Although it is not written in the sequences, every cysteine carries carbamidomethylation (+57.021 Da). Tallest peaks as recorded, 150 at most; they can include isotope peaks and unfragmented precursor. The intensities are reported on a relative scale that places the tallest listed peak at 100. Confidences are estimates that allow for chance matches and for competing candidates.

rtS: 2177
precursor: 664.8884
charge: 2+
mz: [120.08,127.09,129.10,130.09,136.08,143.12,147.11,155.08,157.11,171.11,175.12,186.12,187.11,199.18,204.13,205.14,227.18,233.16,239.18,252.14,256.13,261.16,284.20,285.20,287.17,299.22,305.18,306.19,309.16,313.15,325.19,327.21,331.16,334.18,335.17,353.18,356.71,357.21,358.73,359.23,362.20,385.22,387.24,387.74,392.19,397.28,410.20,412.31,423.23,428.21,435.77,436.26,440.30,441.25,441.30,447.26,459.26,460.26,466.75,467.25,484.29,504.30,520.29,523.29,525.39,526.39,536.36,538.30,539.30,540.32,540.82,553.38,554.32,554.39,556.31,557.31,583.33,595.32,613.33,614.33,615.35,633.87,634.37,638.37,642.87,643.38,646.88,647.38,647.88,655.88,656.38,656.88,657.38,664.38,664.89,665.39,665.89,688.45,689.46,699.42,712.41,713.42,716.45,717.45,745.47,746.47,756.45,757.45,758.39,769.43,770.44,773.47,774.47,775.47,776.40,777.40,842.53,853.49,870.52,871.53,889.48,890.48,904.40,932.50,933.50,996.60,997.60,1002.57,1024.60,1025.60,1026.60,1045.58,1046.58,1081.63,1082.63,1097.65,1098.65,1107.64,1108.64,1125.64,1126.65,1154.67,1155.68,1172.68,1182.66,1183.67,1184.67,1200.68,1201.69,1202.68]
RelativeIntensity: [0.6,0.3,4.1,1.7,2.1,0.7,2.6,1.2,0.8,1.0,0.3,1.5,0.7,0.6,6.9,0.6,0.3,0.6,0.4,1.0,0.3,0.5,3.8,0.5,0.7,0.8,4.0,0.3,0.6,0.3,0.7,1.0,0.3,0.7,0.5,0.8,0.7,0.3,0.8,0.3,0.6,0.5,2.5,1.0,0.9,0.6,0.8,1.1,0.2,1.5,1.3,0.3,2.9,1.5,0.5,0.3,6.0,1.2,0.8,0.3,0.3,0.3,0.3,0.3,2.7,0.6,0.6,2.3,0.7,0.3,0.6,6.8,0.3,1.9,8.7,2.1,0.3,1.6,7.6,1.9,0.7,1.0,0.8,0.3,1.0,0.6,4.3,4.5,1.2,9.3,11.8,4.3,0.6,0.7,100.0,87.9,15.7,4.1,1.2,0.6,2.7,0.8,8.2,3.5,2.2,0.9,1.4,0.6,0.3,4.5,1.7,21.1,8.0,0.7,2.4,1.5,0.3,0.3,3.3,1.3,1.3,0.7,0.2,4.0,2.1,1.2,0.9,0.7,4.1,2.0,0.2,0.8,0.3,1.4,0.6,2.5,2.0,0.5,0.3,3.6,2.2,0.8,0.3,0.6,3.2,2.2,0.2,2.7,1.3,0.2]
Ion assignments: internal GP-CO = 127.09, y1-H2O+ = 129.10, y1-NH3+ = 130.09, immonium Y = 136.08, internal GI-CO = 143.12, y1+ = 147.11, internal GP = 155.08, internal GI = 171.11, y2-H2O+ = 186.12, y2-NH3+ = 187.11, internal IL-CO = 199.18, y2+ = 204.13, y2+ isotope = 205.14, internal IL = 227.18, internal GPP = 252.14, internal PGT = 256.13, internal GIL = 284.20, internal GIL isotope = 285.20, y3-H2O+ = 287.17, a3+ = 299.22, y3+ = 305.18, y3+ isotope = 306.19, internal GPPG = 309.16, internal PGTG = 313.15, b3+ = 327.21, internal LYG = 334.18, internal PPGT = 353.18, b6++ = 358.73, b6++ isotope = 359.23, y4+ = 362.20, b7++ = 387.24, b7++ isotope = 387.74, internal GILL = 397.28, internal PPGTG = 410.20, a4+ = 412.31, b8++ = 435.77, b8++ isotope = 436.26, b4+ = 440.30, y5-H2O+ = 441.25, b4+ isotope = 441.30, internal LLYG = 447.26, y5+ = 459.26, y5+ isotope = 460.26, b9++ = 484.29, a5+ = 525.39, a5+ isotope = 526.39, b5-NH3+ = 536.36, y6-H2O+ = 538.30, y6-H2O+ isotope = 539.30, b5+ = 553.38, b11-H2O++ = 554.32, b5+ isotope = 554.39, y6+ = 556.31, y6+ isotope = 557.31, b12-NH3++ = 583.33, y7-H2O+ = 595.32, y7+ = 613.33, y7+ isotope = 614.33, prec-H2O++ = 655.88, prec-NH3++ = 656.38, prec-NH3++ isotope = 656.88, prec-NH3++ 2nd isotope = 657.38, prec++ = 664.89, prec++ isotope = 665.39, prec++ 2nd isotope = 665.89, a6+ = 688.45, a6+ isotope = 689.46, b6-NH3+ = 699.42, b6+ = 716.45, b6+ isotope = 717.45, a7+ = 745.47, a7+ isotope = 746.47, b7-NH3+ = 756.45, b7-NH3+ isotope = 757.45, y8-H2O+ = 758.39, b7+ = 773.47, b7+ isotope = 774.47, b7+ 2nd isotope = 775.47, y8+ = 776.40, y8+ isotope = 777.40, a8+ = 842.53, b8-NH3+ = 853.49, b8+ = 870.52, b8+ isotope = 871.53, y9+ = 889.48, y9+ isotope = 890.48, a10+ = 996.60, y10+ = 1002.57, b10+ = 1024.60, b10+ isotope = 1025.60, b10+ 2nd isotope = 1026.60, y11-H2O+ = 1097.65, y11-H2O+ isotope = 1098.65, b11-H2O+ = 1107.64, b11-H2O+ isotope = 1108.64, b11+ = 1125.64, b11+ isotope = 1126.65, a12+ = 1154.67, a12+ isotope = 1155.68, y12+ = 1172.68, b12+ = 1182.66, b12+ isotope = 1183.67, b12+ 2nd isotope = 1184.67
Assignment: RGILLYGPPGTGK - very high, 99%
Modifications: none
Precursor mass error: +0.8 ppm
Intensity explained: 89%
Source protein: Transitional endoplasmic reticulum ATPase (VCP, P55072)
Precursor neutral mass: 1327.762 Da

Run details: This one is from Homo sapiens. Fragment ions were generated by HCD.